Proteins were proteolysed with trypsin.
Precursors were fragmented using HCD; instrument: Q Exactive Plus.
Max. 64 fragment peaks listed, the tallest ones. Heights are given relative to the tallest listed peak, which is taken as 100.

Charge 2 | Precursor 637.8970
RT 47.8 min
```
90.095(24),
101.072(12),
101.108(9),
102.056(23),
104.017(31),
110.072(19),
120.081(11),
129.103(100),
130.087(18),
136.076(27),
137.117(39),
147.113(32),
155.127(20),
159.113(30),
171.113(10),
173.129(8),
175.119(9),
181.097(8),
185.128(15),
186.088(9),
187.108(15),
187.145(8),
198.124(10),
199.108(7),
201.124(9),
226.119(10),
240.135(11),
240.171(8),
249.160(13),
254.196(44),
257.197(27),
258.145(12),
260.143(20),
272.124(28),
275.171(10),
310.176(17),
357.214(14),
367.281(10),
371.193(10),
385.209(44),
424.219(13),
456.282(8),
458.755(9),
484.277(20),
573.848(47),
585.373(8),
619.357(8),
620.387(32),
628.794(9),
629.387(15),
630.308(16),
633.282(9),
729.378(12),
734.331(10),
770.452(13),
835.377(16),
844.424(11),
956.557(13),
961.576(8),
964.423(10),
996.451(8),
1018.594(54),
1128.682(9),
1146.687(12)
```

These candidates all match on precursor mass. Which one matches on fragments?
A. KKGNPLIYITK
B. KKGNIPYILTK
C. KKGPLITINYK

Choice C (KKGPLITINYK).

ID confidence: 99%
Identified fragments:
y1-18 129.103
y9 1018.594
y10(2+) 573.848
y1 147.113
b2 257.197
imm Y 136.076
y1-17 130.087
y2 310.176
parent-17(2+) 629.387
y3 424.219
y10 1146.687
b10 1128.682
a1 101.108
y8 961.576
b2-17 240.171